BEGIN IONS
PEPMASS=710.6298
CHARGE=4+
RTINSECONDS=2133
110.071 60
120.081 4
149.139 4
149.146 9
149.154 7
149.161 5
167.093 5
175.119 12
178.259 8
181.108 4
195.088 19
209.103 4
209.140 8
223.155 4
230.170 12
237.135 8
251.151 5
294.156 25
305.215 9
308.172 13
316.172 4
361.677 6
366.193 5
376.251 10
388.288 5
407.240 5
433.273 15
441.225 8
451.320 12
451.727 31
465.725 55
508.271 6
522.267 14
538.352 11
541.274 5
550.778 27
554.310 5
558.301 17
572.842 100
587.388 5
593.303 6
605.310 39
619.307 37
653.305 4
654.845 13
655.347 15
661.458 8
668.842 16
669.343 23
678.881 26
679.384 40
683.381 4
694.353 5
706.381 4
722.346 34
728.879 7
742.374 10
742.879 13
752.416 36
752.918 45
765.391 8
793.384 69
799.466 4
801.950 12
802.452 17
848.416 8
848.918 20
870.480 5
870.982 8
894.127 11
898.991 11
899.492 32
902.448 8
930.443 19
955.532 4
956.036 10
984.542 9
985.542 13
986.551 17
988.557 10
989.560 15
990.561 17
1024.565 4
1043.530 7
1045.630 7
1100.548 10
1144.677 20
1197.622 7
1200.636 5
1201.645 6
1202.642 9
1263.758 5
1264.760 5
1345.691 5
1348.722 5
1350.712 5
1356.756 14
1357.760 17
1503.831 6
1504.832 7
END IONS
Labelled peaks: {"110.071": "Imm-H", "120.081": "Imm-F", "167.093": "GH-CO internal", "175.119": "y1", "181.108": "AH-CO internal", "195.088": "GH internal", "209.103": "AH internal", "209.140": "HV-CO internal", "223.155": "HL-CO internal", "237.135": "HV internal", "251.151": "HL internal", "294.156": "GHV internal", "305.215": "intact tag", "308.172": "HLG internal", "407.240": "LGHV internal", "433.273": "b1", "441.225": "GHVF internal", "465.725": "b5++", "522.267": "b6++", "541.274": "y5-NH3", "550.778": "b7++", "558.301": "y5", "572.842": "y8++", "587.388": "GPK[+304.2071] internal", "593.303": "b2", "619.307": "b8++", "668.842": "b9++", "669.343": "b9++ M+1", "678.881": "y10++", "679.384": "y10++ M+1", "694.353": "a3", "722.346": "b3", "742.374": "b10++", "742.879": "b10++ M+1", "752.416": "y11++", "752.918": "y11++ M+1", "765.391": "a4", "793.384": "b4", "799.466": "PDGPK[+304.2071] internal", "801.950": "y12++", "802.452": "y12++ M+1", "848.416": "b12++", "870.480": "y13++", "870.982": "y13++ M+1", "898.991": "y14++", "902.448": "a5", "930.443": "b5", "955.532": "y15++", "1043.530": "b6", "1100.548": "b7", "1144.677": "y8", "1356.756": "y10", "1357.760": "y10 M+1", "1503.831": "y11", "1504.832": "y11 M+1"}
Proposed sequence: [+304.2071]-QC[+57.0215]EAHLGHVFPDGPK[+304.2071]PTGQR
Assignment confidence: 99%
Matched intensity: 68% | Backbone bonds with an ion: 13 of 19 | Observed mass: 2838.490 Da | Stretches of unproven order: P11-D12, G13-K15, P16-Q19

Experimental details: The sample comes from Mus musculus. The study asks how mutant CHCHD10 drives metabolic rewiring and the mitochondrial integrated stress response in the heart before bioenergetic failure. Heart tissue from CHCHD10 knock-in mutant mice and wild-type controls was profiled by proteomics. Conditions of this sample: material: heart. Peptides were produced with trypsin as the protease. Instrument: Orbitrap Fusion Lumos; fragmentation: HCD.